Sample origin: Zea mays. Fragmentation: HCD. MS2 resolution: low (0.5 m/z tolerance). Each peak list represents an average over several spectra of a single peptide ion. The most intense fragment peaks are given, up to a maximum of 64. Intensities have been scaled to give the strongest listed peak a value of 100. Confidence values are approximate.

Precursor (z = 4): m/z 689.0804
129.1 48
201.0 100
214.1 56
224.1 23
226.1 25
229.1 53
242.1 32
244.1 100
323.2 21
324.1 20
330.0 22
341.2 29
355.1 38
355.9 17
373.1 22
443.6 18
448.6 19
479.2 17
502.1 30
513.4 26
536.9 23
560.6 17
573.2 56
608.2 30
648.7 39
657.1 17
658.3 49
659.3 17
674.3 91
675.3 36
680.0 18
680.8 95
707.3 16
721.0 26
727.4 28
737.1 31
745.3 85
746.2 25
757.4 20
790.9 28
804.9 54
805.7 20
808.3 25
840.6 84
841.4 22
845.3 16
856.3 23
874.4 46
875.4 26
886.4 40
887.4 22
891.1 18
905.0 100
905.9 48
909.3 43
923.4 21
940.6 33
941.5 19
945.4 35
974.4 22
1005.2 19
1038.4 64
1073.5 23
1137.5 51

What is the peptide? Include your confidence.
VEEAKAEEPAKEEPAAEAEATAEEPK 99%

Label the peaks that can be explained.
y_1-H2O at 129.1; a_2 at 201.0; y_2-H2O at 226.1; b_2 at 229.1; y_2 at 244.1; y_3 at 373.1; b_8^2 at 443.6; y_4 at 502.1; b_14^3 at 513.4; b_15^3 at 536.9; y_5 at 573.2; y_6 at 674.3; y_6 isotope at 675.3; b_13^2 at 721.0; y_7-H2O at 727.4; y_7 at 745.3; y_7 isotope at 746.2; b_7 at 757.4; b_15^2 at 804.9; b_16^2 at 840.6; y_8-H2O at 856.3; y_8 at 874.4; y_8 isotope at 875.4; b_8 at 886.4; b_8 isotope at 887.4; b_17^2 at 905.0; b_18^2 at 940.6; y_9 at 945.4; b_19^2 at 1005.2

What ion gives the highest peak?
mz=201.0; ion=a_2; description=the first 2 residues (VE), charge 1+, minus CO

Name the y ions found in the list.
y2, y3, y4, y5, y6, y7, y8 and y9.